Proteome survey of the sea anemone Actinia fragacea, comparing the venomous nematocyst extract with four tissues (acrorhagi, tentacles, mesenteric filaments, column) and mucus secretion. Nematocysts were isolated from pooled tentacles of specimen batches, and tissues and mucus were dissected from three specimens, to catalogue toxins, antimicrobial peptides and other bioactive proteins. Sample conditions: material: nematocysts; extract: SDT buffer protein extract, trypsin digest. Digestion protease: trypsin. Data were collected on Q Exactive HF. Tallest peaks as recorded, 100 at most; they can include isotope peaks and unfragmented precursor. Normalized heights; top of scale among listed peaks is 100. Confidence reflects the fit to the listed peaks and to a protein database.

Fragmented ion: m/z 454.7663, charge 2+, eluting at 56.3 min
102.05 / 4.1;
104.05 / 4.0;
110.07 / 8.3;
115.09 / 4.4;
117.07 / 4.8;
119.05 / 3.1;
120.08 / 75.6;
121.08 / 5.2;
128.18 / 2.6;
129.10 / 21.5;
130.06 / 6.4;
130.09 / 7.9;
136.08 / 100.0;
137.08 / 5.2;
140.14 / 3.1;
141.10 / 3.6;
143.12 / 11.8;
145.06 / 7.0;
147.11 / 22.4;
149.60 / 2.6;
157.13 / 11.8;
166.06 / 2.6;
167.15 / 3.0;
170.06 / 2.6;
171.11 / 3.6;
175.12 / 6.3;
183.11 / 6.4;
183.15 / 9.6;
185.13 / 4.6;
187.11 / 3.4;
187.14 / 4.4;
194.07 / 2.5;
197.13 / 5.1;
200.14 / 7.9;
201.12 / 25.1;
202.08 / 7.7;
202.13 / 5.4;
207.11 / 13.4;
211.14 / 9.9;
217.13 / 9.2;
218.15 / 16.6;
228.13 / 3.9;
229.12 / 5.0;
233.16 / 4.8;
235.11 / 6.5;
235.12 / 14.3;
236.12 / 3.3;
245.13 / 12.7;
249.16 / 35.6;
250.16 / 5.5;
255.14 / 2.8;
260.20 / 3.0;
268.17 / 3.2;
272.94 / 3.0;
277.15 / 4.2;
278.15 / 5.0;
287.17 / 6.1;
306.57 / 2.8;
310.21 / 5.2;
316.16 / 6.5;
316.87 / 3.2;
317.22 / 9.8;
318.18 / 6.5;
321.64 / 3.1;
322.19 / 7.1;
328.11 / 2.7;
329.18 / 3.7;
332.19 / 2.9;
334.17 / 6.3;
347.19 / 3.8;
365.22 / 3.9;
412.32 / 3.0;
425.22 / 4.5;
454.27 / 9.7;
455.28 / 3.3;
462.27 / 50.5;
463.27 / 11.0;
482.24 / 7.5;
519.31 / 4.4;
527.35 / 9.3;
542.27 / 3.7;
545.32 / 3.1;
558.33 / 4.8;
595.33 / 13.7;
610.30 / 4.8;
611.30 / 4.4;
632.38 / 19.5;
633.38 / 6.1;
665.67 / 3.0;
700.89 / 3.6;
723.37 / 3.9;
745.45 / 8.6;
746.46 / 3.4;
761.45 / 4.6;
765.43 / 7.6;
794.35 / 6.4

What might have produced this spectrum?
YLGIPFAK [firm, 99%]

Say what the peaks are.
147.11,y1
218.15,y2
365.22,y3
462.27,y4
632.38,y6
745.45,y7
277.15,b2
334.17,b3
129.10,y1-H2O
130.09,y1-NH3
200.14,y2-H2O
201.12,y2-NH3
558.33,y5-NH3
316.16,b3-H2O
249.16,a2
143.12,internal LG-CO
171.11,internal LG
183.15,internal IP-CO
211.14,internal IP
217.13,internal PF-CO
245.13,internal PF
268.17,internal GIP
120.08,imm(F)
136.08,imm(Y)
121.08,imm(F) M+1
137.08,imm(Y) M+1
202.13,y2-NH3 M+1
250.16,a2 M+1
463.27,y4 M+1
633.38,y6 M+1
746.46,y7 M+1

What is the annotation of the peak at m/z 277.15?
Identity of m/z 277.15: b2 - the first 2 residues (YL), charge 1+.